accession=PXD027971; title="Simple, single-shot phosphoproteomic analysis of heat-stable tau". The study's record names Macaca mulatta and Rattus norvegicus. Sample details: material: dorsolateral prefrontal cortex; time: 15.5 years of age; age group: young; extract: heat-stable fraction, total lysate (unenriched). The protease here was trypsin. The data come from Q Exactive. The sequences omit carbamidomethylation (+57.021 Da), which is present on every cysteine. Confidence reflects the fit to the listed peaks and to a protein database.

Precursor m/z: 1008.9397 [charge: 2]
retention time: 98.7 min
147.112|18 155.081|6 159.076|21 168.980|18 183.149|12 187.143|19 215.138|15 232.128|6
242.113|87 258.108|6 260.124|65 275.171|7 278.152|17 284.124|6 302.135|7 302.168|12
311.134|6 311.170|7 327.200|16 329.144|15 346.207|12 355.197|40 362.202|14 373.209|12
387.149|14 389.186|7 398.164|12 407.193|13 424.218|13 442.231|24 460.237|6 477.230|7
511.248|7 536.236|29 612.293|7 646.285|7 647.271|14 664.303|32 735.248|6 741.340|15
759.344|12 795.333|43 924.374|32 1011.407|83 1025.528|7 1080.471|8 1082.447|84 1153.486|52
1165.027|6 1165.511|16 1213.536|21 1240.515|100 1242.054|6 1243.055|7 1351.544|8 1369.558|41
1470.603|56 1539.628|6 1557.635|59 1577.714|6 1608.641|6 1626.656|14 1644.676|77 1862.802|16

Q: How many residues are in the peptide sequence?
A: It has 19 residues.

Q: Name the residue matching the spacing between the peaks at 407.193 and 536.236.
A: Delta = 129.043; match: glutamate (E) (residue mass 129.043).

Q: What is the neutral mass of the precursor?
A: It comes to 2015.865 Da, via (m/z − 1.00728) × 2.

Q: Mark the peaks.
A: 1240.515 = y11; 242.113 = b3-18; 1082.447 = y9; 1011.407 = y8; 1644.676 = y15; 260.124 = b3; 1557.635 = y14; 1470.603 = y13; 1153.486 = y10; 795.333 = y6; 1369.558 = y12; 355.197 = b4-18; 924.374 = y7; 536.236 = y4; 442.231 = b5-18; 159.076 = b2; 187.143 = internal TL-28; 147.112 = y1; 278.152 = y2; 215.138 = internal TL; 387.149 = internal QEE; 1626.656 = y15-18; 647.271 = y5-17; 407.193 = y3; 302.168 = internal TLS; 759.344 = b8-18; 373.209 = b4; 1351.544 = y12-18; 389.186 = y3-18; 646.285 = y5-18; 1539.628 = y14-18; 460.237 = b5; 232.128 = a3; 258.108 = internal QE

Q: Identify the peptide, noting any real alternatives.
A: SATLSSTESAASEMQEEMK
Certainty: high, 99%

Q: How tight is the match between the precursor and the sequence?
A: The calculated m/z equals 1008.9405; accordingly, the error equals -0.7 ppm.

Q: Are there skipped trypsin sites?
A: No missed sites.

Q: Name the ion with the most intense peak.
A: The peak at m/z 1240.515 is assigned to y11, which represents the last 11 residues (SAASEMQEEMK), charge 1+.

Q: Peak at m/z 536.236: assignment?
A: m/z 536.236 is y4: the last 4 residues (EEMK), charge 1+.